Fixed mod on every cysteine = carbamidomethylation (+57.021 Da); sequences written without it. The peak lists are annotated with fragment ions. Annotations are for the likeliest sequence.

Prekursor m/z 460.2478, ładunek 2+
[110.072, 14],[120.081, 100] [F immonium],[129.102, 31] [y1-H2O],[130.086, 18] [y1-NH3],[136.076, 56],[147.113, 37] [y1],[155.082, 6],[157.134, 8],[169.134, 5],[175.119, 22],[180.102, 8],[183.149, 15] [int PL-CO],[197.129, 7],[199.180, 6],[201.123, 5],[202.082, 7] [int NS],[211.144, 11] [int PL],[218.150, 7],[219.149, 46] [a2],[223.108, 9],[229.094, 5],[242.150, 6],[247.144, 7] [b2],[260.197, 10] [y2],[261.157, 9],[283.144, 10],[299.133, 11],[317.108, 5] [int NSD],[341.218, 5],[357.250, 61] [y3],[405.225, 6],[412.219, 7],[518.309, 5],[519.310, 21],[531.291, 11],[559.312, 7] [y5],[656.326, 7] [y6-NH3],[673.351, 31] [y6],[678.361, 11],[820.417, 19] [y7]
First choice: VFNSDPLK
Conf.: 0.99
Modifications: none
Elemental formula: C42H66N10O13
Mass error: -0.0 ppm
Bonds covered: 6 of 7
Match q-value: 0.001

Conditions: The study covers Spodoptera frugiperda and Trichoplusia ni. Sample conditions: strain: Sf21; material: cells; extract: tryptic peptides, high pH reversed-phase prefractionated; method: MaxQuant Andromeda peak list, HCD FTMS. Proteins were cut into peptides with trypsin. Peaks come from MaxQuant's processed lists, in which most multiply charged fragments are given as 1+.